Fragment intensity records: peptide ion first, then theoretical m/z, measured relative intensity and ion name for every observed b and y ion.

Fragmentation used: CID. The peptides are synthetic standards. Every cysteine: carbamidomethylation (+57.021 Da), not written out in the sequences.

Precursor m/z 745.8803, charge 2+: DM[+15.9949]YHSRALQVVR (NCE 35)
263.070=1 [b2]
274.187=1 [y2]
343.221=1 [y6(2+)]
373.256=1 [y3]
403.666=1 [b6(2+)]
421.272=1 [y7(2+)]
426.133=1 [b3]
439.185=1 [b7(2+)]
495.727=1 [b8(2+)]
501.314=2 [y4]
533.317=2 [y9(2+)]
559.756=6 [b9(2+)]
563.192=1 [b4]
609.290=7 [b10(2+)]
614.398=5 [y5]
614.849=5 [y10(2+)]
650.224=1 [b5]
658.824=3 [b11(2+)]
685.436=4 [y6]
688.367=100 [y11(2+)]
806.325=1 [b6]
841.537=1 [y7]
877.362=1 [b7]
928.569=1 [y8]
990.446=1 [b8]
1065.628=1 [y9]
1118.505=1 [b9]
1217.573=1 [b10]
1316.642=5 [b11]

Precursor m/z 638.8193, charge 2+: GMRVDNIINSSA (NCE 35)
264.119=9 [y3]
337.158=1 [b6(2+)]
345.170=6 [b3]
378.162=32 [y4]
393.700=1 [b7(2+)]
444.239=5 [b4]
450.242=2 [b8(2+)]
491.246=35 [y5]
507.263=10 [b9(2+)]
550.779=37 [b10(2+)]
559.266=9 [b5]
594.296=50 [b11(2+)]
604.330=8 [y6]
610.309=4 [y11(2+)]
673.309=10 [b6]
718.373=4 [y7]
786.393=54 [b7]
833.400=3 [y8]
899.477=100 [b8]
932.468=5 [y9]
1013.520=40 [b9]
1088.569=1 [y10]
1100.552=17 [b10]

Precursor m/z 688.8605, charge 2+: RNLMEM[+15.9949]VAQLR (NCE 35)
271.151=100 [b2]
288.203=4 [y2]
367.205=3 [y6(2+)]
384.235=1 [b3]
396.181=1 [b6(2+)]
416.262=5 [y3]
431.726=2 [y7(2+)]
445.715=5 [b7(2+)]
481.233=1 [b8(2+)]
487.299=5 [y4]
497.246=4 [y8(2+)]
515.276=10 [b4]
545.263=3 [b9(2+)]
586.367=7 [y5]
610.810=23 [y10(2+)]
644.318=36 [b5]
733.403=3 [y6]
791.354=6 [b6]
862.445=3 [y7]
890.422=13 [b7]
961.459=11 [b8]
993.486=2 [y8]
1089.518=9 [b9]
1106.570=3 [y9]
1202.602=13 [b10]
1220.613=9 [y10]

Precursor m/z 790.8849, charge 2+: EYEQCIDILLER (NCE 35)
293.113=3 [b2]
304.162=19 [y2]
379.724=1 [y6(2+)]
417.246=52 [y3]
422.156=5 [b3]
516.281=2 [y8(2+)]
530.330=95 [y4]
550.214=5 [b4]
580.311=13 [y9(2+)]
643.414=25 [y5]
644.832=13 [y10(2+)]
710.245=8 [b5]
726.364=4 [y11(2+)]
758.441=100 [y6]
823.329=10 [b6]
871.525=42 [y7]
938.356=7 [b7]
1031.555=61 [y8]
1051.440=18 [b8]
1159.614=24 [y9]
1164.524=14 [b9]
1277.608=7 [b10]
1288.657=9 [y10]
1406.651=4 [b11]
1451.720=1 [y11]

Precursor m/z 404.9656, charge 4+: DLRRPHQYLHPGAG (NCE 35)
147.076=1 [y2]
181.112=1 [b4(3+)]
193.113=1 [b3(2+)]
204.098=1 [y3]
213.463=1 [b5(3+)]
219.608=1 [y5(2+)]
229.118=1 [b2]
259.149=1 [b6(3+)]
271.164=1 [b4(2+)]
276.150=1 [y6(2+)]
301.151=26 [y4]
301.835=7 [b7(3+)]
319.690=1 [b5(2+)]
327.163=1 [y9(3+)]
356.190=2 [b8(3+)]
357.682=1 [y7(2+)]
385.219=2 [b3]
388.220=24 [b6(2+)]
393.884=6 [b9(3+)]
411.548=1 [y11(3+)]
421.711=2 [y8(2+)]
438.210=2 [y5]
439.571=68 [b10(3+)]
452.249=5 [b7(2+)]
471.921=2 [b11(3+)]
490.241=1 [y9(2+)]
490.929=41 [b12(3+)]
501.276=1 [y13(3+)]
514.608=100 [b13(3+)]
533.781=5 [b8(2+)]
541.320=1 [b4]
551.294=3 [y6]
590.323=15 [b9(2+)]
638.373=1 [b5]
658.852=10 [b10(2+)]
707.379=1 [b11(2+)]
714.357=1 [y7]
735.889=1 [b12(2+)]
751.410=1 [y13(2+)]
771.408=1 [b13(2+)]
842.416=1 [y8]
903.491=1 [b7]

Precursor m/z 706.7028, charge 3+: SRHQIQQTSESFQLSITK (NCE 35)
244.140=9 [b2]
248.160=12 [y2]
255.133=4 [b4(2+)]
281.184=1 [y5(2+)]
311.675=7 [b5(2+)]
345.213=3 [y6(2+)]
361.245=13 [y3]
375.704=22 [b6(2+)]
381.199=12 [b3]
418.747=3 [y7(2+)]
439.733=54 [b7(2+)]
448.277=46 [y4]
462.263=3 [y8(2+)]
490.257=49 [b8(2+)]
509.258=23 [b4]
526.785=2 [y9(2+)]
533.773=21 [b9(2+)]
561.361=27 [y5]
570.301=6 [y10(2+)]
598.294=68 [b10(2+)]
620.825=11 [y11(2+)]
622.342=72 [b5]
641.810=71 [b11(2+)]
689.419=99 [y6]
715.345=4 [b12(2+)]
748.883=6 [y13(2+)]
750.401=38 [b6]
779.374=37 [b13(2+)]
835.916=35 [b14(2+)]
836.488=100 [y7]
869.455=4 [y15(2+)]
878.459=15 [b7]
879.432=43 [b15(2+)]
923.520=88 [y8]
935.974=11 [b16(2+)]
937.984=25 [y16(2+)]
979.507=11 [b8]
986.498=28 [b17(2+)]
1016.035=3 [y17(2+)]
1052.562=48 [y9]
1066.539=5 [b9]
1139.594=53 [y10]
1195.581=5 [b10]
1240.642=31 [y11]
1282.613=1 [b11]
1368.701=18 [y12]
1429.682=1 [b12]
1496.759=1 [y13]

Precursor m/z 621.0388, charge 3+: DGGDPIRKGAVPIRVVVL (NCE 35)
230.077=7 [b3]
231.170=4 [y2]
293.208=1 [y5(2+)]
330.239=1 [y3]
345.104=21 [b4]
356.175=4 [b7(2+)]
398.276=16 [y7(2+)]
420.222=1 [b8(2+)]
429.307=1 [y4]
442.157=2 [b5]
447.810=3 [y8(2+)]
448.733=3 [b9(2+)]
483.329=2 [y9(2+)]
484.251=6 [b10(2+)]
533.786=15 [b11(2+)]
555.241=17 [b6]
575.887=3 [y11(2+)]
585.408=5 [y5]
653.938=2 [y12(2+)]
698.492=4 [y6]
710.480=2 [y13(2+)]
711.342=5 [b7]
716.905=1 [b14(2+)]
759.006=46 [y14(2+)]
766.439=2 [b15(2+)]
795.545=100 [y7]
815.973=34 [b16(2+)]
816.520=34 [y15(2+)]
839.437=7 [b8]
845.030=2 [y16(2+)]
865.507=50 [b17(2+)]
873.541=1 [y17(2+)]
894.614=7 [y8]
896.458=2 [b9]
965.651=4 [y9]
967.496=2 [b10]
1022.672=3 [y10]
1066.564=9 [b11]
1150.767=1 [y11]

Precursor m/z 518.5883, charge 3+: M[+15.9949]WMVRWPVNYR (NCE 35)
175.119=3 [y1]
276.150=1 [y4(2+)]
324.677=4 [y5(2+)]
334.122=14 [b2]
338.182=1 [y2]
360.670=4 [b5(2+)]
417.716=2 [y6(2+)]
452.225=9 [y3]
453.709=11 [b6(2+)]
465.162=11 [b3]
495.767=25 [y7(2+)]
502.236=9 [b7(2+)]
545.301=27 [y8(2+)]
551.294=7 [y4]
564.231=4 [b4]
608.791=1 [b9(2+)]
610.821=100 [y9(2+)]
648.346=17 [y5]
690.323=2 [b10(2+)]
703.861=19 [y10(2+)]
720.332=3 [b5]
834.426=2 [y6]
906.411=2 [b6]
1003.464=1 [b7]